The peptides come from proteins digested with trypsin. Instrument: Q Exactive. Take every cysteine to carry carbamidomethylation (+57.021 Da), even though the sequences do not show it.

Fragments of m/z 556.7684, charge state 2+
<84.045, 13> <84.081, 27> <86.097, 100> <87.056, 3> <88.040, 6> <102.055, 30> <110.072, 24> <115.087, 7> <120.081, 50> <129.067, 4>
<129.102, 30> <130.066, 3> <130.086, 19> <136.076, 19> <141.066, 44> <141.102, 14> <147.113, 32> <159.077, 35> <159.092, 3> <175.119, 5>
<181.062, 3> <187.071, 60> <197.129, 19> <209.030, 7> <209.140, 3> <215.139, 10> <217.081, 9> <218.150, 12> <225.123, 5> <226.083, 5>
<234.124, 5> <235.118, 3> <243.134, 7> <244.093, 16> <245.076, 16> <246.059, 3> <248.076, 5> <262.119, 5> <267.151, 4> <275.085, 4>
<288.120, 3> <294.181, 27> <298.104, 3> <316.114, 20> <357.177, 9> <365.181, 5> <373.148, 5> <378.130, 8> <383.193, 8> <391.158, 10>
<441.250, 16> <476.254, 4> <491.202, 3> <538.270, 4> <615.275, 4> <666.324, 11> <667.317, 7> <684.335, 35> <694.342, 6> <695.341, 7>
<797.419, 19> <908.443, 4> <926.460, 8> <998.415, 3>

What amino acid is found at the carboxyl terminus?
K, lysine.

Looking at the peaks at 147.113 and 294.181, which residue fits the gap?
The interval measures 147.068 and matches phenylalanine (F), residue mass 147.068.

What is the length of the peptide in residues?
The peptide has 9 residues.

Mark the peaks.
147.11: y1; 294.18: y2; 441.25: y3; 684.34: y5; 797.42: y6; 926.46: y7; 187.07: b2; 316.11: b3; 129.10: y1-H2O; 130.09: y1-NH3; 538.27: y4-NH3; 666.32: y5-H2O; 908.44: y7-H2O; 298.10: b3-H2O; 159.08: a2; 288.12: a3; 215.14: internal EI-CO; 217.08: internal DE-CO; 225.12: internal EI-H2O; 226.08: internal EN-H2O; 234.12: internal NF-CO; 243.13: internal EI; 244.09: internal EN; 245.08: internal DE; 262.12: internal NF; 357.18: internal IEN; 84.05: immonium E-H2O; 84.08: immonium K-NH3; 86.10: immonium L/I; 87.06: immonium N; 88.04: immonium D; 102.06: immonium E; 120.08: immonium F

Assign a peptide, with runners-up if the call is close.
ADEIENFFK
Assignment confidence: 0.99

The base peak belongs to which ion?
The signal at m/z 86.097 corresponds to immonium L/I, namely the immonium ion of leucine or isoleucine.

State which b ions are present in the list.
b2 and b3.